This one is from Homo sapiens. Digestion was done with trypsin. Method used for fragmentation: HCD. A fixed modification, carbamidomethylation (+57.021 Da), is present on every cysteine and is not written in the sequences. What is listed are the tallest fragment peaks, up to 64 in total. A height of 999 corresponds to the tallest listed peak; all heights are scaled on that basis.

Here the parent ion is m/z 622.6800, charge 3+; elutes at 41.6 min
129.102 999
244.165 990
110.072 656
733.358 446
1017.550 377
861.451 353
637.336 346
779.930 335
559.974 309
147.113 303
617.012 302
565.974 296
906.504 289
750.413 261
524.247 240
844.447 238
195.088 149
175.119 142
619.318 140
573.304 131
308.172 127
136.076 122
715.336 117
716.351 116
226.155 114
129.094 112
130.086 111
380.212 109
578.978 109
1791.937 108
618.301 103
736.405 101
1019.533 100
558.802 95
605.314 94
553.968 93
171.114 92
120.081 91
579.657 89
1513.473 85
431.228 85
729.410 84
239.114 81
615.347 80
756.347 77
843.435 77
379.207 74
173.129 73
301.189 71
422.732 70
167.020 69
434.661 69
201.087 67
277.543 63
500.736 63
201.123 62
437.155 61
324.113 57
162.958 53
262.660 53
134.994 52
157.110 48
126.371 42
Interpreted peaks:
129.102,y1-H2O
244.165,y2
110.072,immonium H
733.358,y7
1017.550,y10
861.451,y8
637.336,b6
779.930,y15 2+
147.113,y1
617.012,precursor-NH3 3+
565.974,y16 3+
906.504,b9
750.413,b7
524.247,b5
195.088,int(GH)
619.318,b6-H2O
308.172,b3
715.336,y7-H2O
226.155,y2-H2O
130.086,y1-NH3
558.802,y11 2+
171.114,b2
431.228,y8 2+
729.410,y14 2+
239.114,int(HT)
615.347,y12 2+
843.435,y8-H2O
201.087,int(AE)
Rank 1: LGHTDILVGVKAEMGTPK
Estimated confidence: very strong
PTMs: none | Chemical formula: C82H140N22O25S | Explained intensity: 70% | Measured neutral mass: 1865.018 Da | Stretches of unproven order: L1-G2, A12-T16